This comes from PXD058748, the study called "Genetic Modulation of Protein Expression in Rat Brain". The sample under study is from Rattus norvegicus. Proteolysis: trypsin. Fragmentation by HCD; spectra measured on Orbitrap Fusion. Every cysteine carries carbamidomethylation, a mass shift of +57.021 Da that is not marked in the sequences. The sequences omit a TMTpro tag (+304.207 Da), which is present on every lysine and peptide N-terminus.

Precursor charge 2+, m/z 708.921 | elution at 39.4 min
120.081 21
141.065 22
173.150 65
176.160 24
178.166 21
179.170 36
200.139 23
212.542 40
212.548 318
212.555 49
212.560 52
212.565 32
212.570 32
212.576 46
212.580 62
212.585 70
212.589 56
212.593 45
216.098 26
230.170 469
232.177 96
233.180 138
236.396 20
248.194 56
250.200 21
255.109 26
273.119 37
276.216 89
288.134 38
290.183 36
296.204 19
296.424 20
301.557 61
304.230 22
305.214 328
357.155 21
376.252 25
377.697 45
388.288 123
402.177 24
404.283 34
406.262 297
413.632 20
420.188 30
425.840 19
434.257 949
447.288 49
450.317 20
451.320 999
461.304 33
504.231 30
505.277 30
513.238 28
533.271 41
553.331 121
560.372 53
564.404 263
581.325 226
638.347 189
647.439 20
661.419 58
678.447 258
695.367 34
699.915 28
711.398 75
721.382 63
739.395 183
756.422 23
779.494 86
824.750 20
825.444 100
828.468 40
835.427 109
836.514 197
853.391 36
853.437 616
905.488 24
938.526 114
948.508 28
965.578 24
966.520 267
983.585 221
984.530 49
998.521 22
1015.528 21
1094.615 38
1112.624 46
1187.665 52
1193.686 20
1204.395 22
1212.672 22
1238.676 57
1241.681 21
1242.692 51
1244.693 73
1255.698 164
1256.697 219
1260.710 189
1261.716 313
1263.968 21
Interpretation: EFGTNIK (confidence 0.99)
PTMs: only the fixed ones
Chemical formula: C52[13C]14H107N11[15N]4O18
Monoisotopic mass: 1415.8270 Da
Explained intensity: 58%
Bonds covered: 6 of 6
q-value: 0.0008
Protein match: Endoplasmin (Hsp90b1, Q66HD0)
Location: 487-493
Fragment ions:
ion	m/z
immonium F	120.081
TN internal	216.098
GTN-H2O internal	255.109
GTN internal	273.119
intact tag	305.214
a1	406.262
FGTN internal	420.188
b1	434.257
y1	451.320
a2	553.331
y2	564.404
b2	581.325
b3	638.347
y3-NH3	661.419
y3	678.447
prec-H2O++	699.915
a4	711.398
b4-H2O	721.382
b4	739.395
y4	779.494
a5	825.444
b5-H2O	835.427
y5	836.514
b5	853.437
a6	938.526
b6-H2O	948.508
y6-H2O	965.578
b6	966.520
y6	983.585